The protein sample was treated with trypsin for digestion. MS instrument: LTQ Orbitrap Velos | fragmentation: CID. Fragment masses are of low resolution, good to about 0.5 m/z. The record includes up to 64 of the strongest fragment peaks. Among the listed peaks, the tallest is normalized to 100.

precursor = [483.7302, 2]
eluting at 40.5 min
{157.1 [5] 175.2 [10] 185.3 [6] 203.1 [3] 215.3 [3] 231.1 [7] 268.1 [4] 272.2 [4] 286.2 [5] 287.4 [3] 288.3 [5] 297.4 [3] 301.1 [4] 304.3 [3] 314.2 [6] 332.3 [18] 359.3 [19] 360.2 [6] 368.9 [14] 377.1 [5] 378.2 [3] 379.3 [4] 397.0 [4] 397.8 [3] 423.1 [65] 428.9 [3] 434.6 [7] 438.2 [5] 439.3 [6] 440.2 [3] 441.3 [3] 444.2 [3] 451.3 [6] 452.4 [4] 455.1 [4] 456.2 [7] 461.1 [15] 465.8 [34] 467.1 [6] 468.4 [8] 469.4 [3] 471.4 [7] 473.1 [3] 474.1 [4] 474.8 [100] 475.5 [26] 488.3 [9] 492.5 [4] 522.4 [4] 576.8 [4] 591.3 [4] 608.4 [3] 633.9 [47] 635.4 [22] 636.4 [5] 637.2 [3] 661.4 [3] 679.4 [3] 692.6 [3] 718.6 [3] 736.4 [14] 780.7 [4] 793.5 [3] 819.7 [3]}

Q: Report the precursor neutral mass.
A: 965.446 Da, found by subtracting 1.00728 from the m/z and multiplying the difference by 2.

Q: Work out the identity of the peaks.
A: y1 (175.2), y2 (288.3), y3 (359.3), y4 (488.3), y5 (635.4), y6 (736.4), y6^2 (368.9), b2 (231.1), b3 (332.3), b5 (608.4), b6 (679.4), b3-H2O (314.2), b4-H2O (461.1), b6-H2O (661.4), a2 (203.1), parent-H2O^2 (474.8), y3 isotope (360.2), y5 isotope (636.4)

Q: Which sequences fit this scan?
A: DDTFEALR
Conf.: 0.99